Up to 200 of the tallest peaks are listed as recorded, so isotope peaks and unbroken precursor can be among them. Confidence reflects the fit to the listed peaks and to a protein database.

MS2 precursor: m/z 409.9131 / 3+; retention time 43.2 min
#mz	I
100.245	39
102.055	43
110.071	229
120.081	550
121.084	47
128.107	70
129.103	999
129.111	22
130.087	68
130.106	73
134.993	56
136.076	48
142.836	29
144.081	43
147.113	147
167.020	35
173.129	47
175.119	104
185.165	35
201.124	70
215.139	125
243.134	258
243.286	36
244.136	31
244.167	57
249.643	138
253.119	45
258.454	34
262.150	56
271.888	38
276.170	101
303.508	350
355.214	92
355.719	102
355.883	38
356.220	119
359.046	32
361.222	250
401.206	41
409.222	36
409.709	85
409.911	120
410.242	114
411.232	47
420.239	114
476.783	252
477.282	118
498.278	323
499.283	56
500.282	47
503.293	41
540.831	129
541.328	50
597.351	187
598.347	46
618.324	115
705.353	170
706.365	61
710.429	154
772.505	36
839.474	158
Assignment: FKIEIVHVSR
ID confidence: 99%
Chemical formula: C57H94N16O14
Monoisotopic mass: 1226.7135 Da
Precursor error: +3.2 ppm
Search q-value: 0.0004
Source protein: SpoIVB peptidase (spoIVB, A0ABT6THQ6)
Position in protein: 352-361
Precursor neutral mass: 1226.717 Da
Residues whose order the peaks leave open: none
Explained peaks: imm E at 102.06, imm H at 110.07, imm F at 120.08, imm F M+1 at 121.08, y_1 at 175.12, int. IE-28 at 215.14, int. IE at 243.13, int. IE M+1 at 244.14, y_4(2+) at 249.64, y_2 at 262.15, b_2 at 276.17, y_6(2+) at 355.72, int. IEI at 356.22, y_3 at 361.22, precursor(3+) at 409.91, precursor(3+) M+1 at 410.24, y_7(2+) at 420.24, y_8(2+) at 476.78, y_8(2+) M+1 at 477.28, y_4 at 498.28, y_4 M+1 at 499.28, y_9(2+) at 540.83, y_9(2+) M+1 at 541.33, y_5 at 597.35, y_6 at 710.43, y_7 at 839.47

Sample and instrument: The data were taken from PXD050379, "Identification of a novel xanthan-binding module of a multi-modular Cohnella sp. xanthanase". In terms of species, the sample is from Cohnella sp. Conditions of this sample: strain: 56 VKM B-36720; genome: JAZDQE000000000; material: culture supernatant (secretome); extract: in-gel tryptic digest. Digestion enzyme: trypsin. Recorded with HCD fragmentation (instrument: Q Exactive HF).